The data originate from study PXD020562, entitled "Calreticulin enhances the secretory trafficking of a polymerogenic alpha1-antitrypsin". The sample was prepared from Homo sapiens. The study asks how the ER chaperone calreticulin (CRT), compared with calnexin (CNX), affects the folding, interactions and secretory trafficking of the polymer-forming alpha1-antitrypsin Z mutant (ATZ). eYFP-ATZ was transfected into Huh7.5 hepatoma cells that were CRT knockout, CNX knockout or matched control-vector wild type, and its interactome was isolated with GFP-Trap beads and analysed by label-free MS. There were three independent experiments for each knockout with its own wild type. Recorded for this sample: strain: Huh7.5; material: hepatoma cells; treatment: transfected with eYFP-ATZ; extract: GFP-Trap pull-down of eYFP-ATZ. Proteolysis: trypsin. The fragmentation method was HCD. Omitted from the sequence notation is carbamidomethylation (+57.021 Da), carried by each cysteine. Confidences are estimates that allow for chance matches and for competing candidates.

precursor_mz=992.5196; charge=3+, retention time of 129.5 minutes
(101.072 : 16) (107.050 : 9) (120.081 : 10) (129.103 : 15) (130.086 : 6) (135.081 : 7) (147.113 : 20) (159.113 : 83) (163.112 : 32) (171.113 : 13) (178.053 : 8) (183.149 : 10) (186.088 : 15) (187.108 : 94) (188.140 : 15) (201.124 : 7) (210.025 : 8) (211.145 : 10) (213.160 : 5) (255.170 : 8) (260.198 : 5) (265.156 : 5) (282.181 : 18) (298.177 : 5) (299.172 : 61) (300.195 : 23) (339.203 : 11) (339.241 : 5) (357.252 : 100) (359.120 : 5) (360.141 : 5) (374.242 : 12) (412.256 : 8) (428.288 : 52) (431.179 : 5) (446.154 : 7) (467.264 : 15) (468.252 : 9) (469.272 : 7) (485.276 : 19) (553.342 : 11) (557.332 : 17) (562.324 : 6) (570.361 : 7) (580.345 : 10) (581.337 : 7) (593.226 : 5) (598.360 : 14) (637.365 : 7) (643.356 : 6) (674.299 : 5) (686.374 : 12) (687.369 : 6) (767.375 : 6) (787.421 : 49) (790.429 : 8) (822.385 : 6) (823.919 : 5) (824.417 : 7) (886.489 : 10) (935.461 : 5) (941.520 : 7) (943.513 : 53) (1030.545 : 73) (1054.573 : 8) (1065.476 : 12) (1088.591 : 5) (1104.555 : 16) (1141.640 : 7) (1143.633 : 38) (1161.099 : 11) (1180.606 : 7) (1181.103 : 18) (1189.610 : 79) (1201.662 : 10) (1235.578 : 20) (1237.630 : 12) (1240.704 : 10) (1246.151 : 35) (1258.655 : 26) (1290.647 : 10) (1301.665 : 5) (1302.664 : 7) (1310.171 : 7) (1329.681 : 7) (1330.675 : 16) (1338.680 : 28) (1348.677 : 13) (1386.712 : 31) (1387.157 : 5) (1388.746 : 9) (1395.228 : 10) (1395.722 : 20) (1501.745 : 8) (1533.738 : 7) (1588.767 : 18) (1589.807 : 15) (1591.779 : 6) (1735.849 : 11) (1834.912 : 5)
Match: SVLGDVGITEVFSDRADLSGITKEQ(deam)PLK [low]
Observed mass: 2974.537 Da
Peak labels: immonium F (120.08); y1-H2O (129.10); y1-NH3 (130.09); y1 (147.11); a2 (159.11); b2 (187.11); y2 (260.20); b3-H2O (282.18); b3 (300.20); b4-H2O (339.20); y3-H2O (339.24); y3 (357.25); y4-NH3 (469.27); b16 2+ (823.92); b16 2+ M+1 (824.42); b23 2+ (1181.10); b25-NH3 2+ (1301.67); b25 2+ (1310.17); y25-H2O 2+ (1329.68); y25 2+ (1338.68); y26-NH3 2+ (1386.71); y26 2+ (1395.23); y26 2+ M+1 (1395.72)